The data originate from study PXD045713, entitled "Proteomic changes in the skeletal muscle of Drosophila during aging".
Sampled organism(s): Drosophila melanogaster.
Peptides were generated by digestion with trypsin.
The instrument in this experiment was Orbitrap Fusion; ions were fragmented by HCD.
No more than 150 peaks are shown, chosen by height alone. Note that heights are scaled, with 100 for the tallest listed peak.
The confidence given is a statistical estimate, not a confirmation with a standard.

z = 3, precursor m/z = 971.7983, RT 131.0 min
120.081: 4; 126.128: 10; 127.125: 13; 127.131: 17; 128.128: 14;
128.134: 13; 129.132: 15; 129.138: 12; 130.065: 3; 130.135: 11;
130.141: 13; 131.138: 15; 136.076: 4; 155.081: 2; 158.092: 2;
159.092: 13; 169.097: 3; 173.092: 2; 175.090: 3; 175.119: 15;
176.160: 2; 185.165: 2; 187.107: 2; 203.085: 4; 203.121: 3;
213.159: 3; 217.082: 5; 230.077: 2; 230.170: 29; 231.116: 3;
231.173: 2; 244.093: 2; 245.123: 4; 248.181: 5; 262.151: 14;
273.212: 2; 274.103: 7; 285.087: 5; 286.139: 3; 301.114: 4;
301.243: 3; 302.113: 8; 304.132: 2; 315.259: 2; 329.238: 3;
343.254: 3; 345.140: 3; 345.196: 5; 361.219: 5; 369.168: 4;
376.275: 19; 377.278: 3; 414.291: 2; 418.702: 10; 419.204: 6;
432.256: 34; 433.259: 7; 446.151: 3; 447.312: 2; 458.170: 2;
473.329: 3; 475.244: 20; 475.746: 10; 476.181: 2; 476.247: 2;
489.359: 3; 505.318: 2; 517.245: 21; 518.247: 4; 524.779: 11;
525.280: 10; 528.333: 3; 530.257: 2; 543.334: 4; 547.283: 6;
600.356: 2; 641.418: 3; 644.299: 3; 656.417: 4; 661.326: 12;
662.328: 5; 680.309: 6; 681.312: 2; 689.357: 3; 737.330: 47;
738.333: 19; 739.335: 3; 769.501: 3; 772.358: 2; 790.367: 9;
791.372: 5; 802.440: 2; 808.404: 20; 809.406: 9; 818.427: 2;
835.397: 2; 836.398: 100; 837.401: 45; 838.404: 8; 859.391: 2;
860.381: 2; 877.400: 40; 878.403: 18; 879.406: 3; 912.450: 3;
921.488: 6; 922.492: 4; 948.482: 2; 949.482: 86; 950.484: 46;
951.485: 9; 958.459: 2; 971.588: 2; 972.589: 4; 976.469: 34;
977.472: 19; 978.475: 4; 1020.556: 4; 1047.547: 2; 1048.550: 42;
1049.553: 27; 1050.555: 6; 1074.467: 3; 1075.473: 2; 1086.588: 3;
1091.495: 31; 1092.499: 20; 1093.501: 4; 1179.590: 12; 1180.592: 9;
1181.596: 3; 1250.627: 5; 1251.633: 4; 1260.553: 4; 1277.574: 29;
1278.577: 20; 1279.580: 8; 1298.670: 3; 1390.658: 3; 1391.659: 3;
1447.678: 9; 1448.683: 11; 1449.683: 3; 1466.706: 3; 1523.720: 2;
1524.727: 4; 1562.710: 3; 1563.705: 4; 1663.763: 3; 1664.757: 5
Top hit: (+229.16)-DGDYGVLVMATDGLWDVSENDAVSR [confident]
Modifications: a TMT 6/10/11-plex tag on the N-terminus | Molecular formula: C122[13C]4H194N31[15N]O45S | Share of listed intensity explained: 86% | Protein: GM14138p (PP2C, Q9VR62) | Location: 424-448 | Observed mass: 2912.373 Da | Order not shown by the fragments: G2-D3
Identified fragments:
b6 836.398
b7 949.482
b5 737.330
b7 13C 950.484
b6 13C 837.401
b8 1048.550
y8 877.400
y9 976.469
y4 432.256
y10 1091.495
tag ion 230.170
y11 1277.574
b8 13C 1049.553
b3 517.245
y11 13C 1278.577
a6 808.404
y10 13C 1092.499
y9 13C 977.472
b5 13C 738.333
y8 13C 878.403
reporter 127.131
y1 175.119
reporter 131.138
reporter 129.132
y2 262.151
reporter 128.128
imm. W 159.092
reporter 128.134
reporter 130.141
reporter 127.125
reporter 129.138
b9 1179.590
y6 661.326
b12-H2O 1448.683
reporter 130.135
reporter 126.128
y7 790.367
b9 13C 1180.592
y13 1447.678
a6 13C 809.406
b7 13C2 951.485
y11 13C2 1279.580
b6 13C2 838.404
int. WD 302.113
y4 13C 433.259
int. TDG 274.103
b8 13C2 1050.555
a7 921.488
b4 680.309
y5 547.283
b1 345.196
b10 1250.627
y3 361.219
y15 13C 1664.757
y6 13C 662.328
y7 13C 791.372
int. TD 217.082
y10 13C2 1093.501
b10 13C 1251.633
y14 13C 1563.705
int. MA 203.085
b3 13C 518.247
imm. Y 136.076
y11-NH3 1260.553
int. NDA 301.114
y2-NH3 245.123
a8 1020.556
y9 13C2 978.475
b13 13C 1524.727
a7 13C 922.492
y12 1390.658
b12-H2O 13C 1449.683
int. SEND 446.151
int. ATDG 345.140
y12 13C 1391.659
b9 13C2 1181.596
y8 13C2 879.406
int. VM-CO 203.121
y15 1663.763
y10-NH3 1074.467
y14 1562.710
b5 13C2 739.335
b12 1466.706
int. VM 231.116
int. VL 213.159
y6-NH3 644.299
int. DGL 286.139
int. MA-CO 175.090
int. VS-H2O 169.097
b13 1523.720
int. ND 230.077
y1-NH3 158.092
int. MAT 304.132
int. VL-CO 185.165
int. VS 187.107
y10-NH3 13C 1075.473
int. AT-H2O 155.081
int. AT 173.092
y8-H2O 859.391
int. EN 244.093
y9-H2O 958.459
b4 13C 681.312
tag ion 13C 231.173
y5-NH3 530.257
y8-NH3 860.381
y7-H2O 772.358